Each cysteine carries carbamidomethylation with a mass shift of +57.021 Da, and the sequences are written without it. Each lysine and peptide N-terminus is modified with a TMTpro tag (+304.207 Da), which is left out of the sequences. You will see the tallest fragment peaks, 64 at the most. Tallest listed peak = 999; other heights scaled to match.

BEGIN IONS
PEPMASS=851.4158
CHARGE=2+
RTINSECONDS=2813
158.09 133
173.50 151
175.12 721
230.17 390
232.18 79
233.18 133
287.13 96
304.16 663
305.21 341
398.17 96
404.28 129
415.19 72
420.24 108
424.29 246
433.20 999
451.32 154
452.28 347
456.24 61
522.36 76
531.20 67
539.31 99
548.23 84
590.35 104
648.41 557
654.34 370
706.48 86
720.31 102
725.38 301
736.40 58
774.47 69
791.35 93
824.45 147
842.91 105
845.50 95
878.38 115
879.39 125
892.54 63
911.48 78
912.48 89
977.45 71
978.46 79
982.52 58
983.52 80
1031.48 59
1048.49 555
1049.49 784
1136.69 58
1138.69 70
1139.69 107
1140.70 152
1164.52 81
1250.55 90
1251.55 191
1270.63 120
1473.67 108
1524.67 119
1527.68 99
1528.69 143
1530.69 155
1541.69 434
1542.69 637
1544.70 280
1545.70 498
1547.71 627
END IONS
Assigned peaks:
| m/z | ion |
|---|---|
| 175.12 | y1 +R |
| 304.16 | y2 +E |
| 433.20 | y3 +E |
| 548.23 | y4 +D |
| 720.31 | y6 +AT |
| 791.35 | y7 +A |
| 878.38 | y8 +S |
| 977.45 | y9 +V |
| 1048.49 | y10 +A |
| 1250.55 | y12 +SD |
| 452.28 | b1 +F |
| 539.31 | b2 +S |
| 654.34 | b3 +D |
| 725.38 | b4 +A |
| 824.45 | b5 +V |
| 911.48 | b6 +S |
| 982.52 | b7 +A |
| 158.09 | y1-NH3 |
| 287.13 | y2-NH3 |
| 415.19 | y3-H2O |
| 531.20 | y4-NH3 |
| 424.29 | a1 |
| 305.21 | whole tag |
| 879.39 | y8 isotope |
| 912.48 | b6 isotope |
| 978.46 | y9 isotope |
Proposed peptide: FSDAVSAATDEER (near certain)
Calculated monoisotopic mass: 1700.8178 Da; Precursor error: -0.4 ppm; Backbone bonds with an ion: 11 of 12; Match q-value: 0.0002; Observed mass: 1700.817 Da

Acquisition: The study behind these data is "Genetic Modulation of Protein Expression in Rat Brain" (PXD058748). Sample: Rattus norvegicus. Conditions of this sample: material: whole brain. Proteins were digested with trypsin. Tandem mass spectra were obtained on Orbitrap Fusion by means of HCD fragmentation.